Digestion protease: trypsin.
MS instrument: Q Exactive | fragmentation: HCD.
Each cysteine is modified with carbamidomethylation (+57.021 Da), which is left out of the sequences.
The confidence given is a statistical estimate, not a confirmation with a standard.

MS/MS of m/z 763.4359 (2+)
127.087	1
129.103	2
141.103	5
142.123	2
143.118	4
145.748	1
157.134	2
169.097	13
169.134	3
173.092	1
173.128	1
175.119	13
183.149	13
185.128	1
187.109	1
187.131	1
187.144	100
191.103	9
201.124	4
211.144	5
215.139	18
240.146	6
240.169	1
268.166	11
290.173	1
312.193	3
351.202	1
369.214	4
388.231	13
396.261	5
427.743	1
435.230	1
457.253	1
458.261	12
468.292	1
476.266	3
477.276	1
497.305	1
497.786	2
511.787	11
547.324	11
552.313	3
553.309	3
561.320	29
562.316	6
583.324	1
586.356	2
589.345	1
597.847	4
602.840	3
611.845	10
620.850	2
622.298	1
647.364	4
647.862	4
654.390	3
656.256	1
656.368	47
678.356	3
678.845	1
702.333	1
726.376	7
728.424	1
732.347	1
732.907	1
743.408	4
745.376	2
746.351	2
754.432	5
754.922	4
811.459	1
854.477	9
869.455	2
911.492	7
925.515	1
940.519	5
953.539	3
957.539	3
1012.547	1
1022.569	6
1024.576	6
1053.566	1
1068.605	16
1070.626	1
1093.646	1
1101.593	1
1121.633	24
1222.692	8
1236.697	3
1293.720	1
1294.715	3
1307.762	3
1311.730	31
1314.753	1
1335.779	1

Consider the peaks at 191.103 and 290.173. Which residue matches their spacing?
They sit 99.070 apart, and that matches valine (V) (residue mass 99.068).

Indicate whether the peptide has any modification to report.
No modification to report.

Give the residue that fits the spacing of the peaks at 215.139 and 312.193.
Observed difference: 97.054. Matching residue: proline (P). Residue mass: 97.053.

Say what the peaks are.
191.103 y2; 290.173 y3; 458.261 y5; 586.356 y6; 1101.593 y10; 1311.730 y12; 656.368 y12^2; 215.139 b2; 312.193 b3; 940.519 b8; 1068.605 b9; 1236.697 b11; 173.092 y2-H2O; 1293.720 y12-H2O; 647.364 y12-H2O^2; 647.862 y12-NH3^2; 187.144 a2; 754.432 precursor-H2O^2; 754.922 precursor-NH3^2; 141.103 int(PA-CO); 169.097 int(PA); 173.128 int(VT-CO); 183.149 int(IP-CO); 201.124 int(VT); 211.144 int(IP); 268.166 int(PAV); 369.214 int(PAVT); 396.261 int(KPAV); 468.292 int(PITR); 726.376 int(PITREE)

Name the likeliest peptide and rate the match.
  TIPITREEKPAVTA, probability 0.99

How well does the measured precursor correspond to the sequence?
Since the calculated m/z is 763.4329, the error works out to +4.0 ppm.

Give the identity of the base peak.
You are looking at a2 at m/z 187.144, which corresponds to the first 2 residues (TI), charge 1+, minus CO.